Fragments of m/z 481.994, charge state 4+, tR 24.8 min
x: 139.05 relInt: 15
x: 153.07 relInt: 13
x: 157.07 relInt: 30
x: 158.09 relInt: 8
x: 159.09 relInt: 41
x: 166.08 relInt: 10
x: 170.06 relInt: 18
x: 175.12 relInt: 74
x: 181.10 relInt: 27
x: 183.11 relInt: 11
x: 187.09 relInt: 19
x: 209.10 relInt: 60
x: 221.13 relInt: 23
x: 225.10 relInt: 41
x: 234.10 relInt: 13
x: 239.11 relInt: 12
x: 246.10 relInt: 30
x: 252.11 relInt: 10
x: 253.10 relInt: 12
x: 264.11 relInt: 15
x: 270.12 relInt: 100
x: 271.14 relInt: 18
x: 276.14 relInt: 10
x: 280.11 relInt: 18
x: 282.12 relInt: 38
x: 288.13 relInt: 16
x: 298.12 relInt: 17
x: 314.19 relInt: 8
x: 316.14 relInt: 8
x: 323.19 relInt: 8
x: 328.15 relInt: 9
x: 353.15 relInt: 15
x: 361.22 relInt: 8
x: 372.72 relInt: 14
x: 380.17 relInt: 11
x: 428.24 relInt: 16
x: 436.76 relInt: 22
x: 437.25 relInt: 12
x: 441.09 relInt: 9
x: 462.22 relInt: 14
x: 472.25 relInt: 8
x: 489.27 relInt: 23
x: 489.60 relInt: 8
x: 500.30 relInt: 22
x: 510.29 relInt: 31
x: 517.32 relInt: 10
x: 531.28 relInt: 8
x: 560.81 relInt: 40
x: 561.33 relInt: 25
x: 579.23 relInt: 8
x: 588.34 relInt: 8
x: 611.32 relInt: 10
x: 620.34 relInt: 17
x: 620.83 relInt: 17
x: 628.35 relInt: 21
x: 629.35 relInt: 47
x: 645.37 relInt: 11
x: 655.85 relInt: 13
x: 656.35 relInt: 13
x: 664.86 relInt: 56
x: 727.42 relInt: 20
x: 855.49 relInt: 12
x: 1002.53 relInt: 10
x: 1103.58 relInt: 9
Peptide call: EWGSHAHTFQVQSVRR, very strong, 99%
Elemental formula: C84H125N29O24
Theoretical neutral mass: 1923.9452 Da
Explained intensity: 57%
Bonds covered: 9 of 15
Protein match: Beta-crystallin A4 (Cryba4, Q9JJV0)
Protein positions: 178-193
Neutral mass: 1923.947 Da
Residues whose order the peaks leave open: E1-H5, S13-R15
Interpreted peaks:
| m/z | ion |
|---|---|
| 158.09 | y1-NH3 |
| 159.09 | imm(W) |
| 175.12 | y1 |
| 209.10 | internal HA |
| 225.10 | internal SH |
| 264.11 | internal GSH-H2O |
| 276.14 | internal FQ |
| 282.12 | internal GSH |
| 288.13 | a2 |
| 298.12 | b2-H2O |
| 314.19 | y2-NH3 |
| 323.19 | y5(2+) |
| 353.15 | internal GSHA |
| 372.72 | y6(2+) |
| 428.24 | y7-NH3(2+) |
| 436.76 | y7(2+) |
| 500.30 | y4-NH3 |
| 510.29 | y8(2+) |
| 517.32 | y4 |
| 560.81 | y9(2+) |
| 579.23 | b5-H2O |
| 620.34 | y10-H2O(2+) |
| 620.83 | y10-NH3(2+) |
| 628.35 | y5-NH3 |
| 629.35 | y10(2+) |
| 645.37 | y5 |
| 655.85 | y11-H2O(2+) |
| 656.35 | y11-NH3(2+) |
| 664.86 | y11(2+) |
| 727.42 | y6-NH3 |
| 1002.53 | y8-NH3 |

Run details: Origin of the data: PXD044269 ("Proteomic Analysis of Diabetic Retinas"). Sample source (organism): Mus musculus. The study asks how diabetes changes the retinal proteome and O-glycoproteome in mice. Retinas from streptozotocin-induced diabetic and vehicle-treated control mice were taken 12 weeks after injection and analysed by global GeLC-MS/MS proteomics, with a separate O-glycan enriched workflow. Sample conditions: strain: C57BL/6J; material: retina; extract: global proteome (no glycan enrichment). The peptides result from digestion with trypsin. The spectra were recorded on LTQ Orbitrap Velos.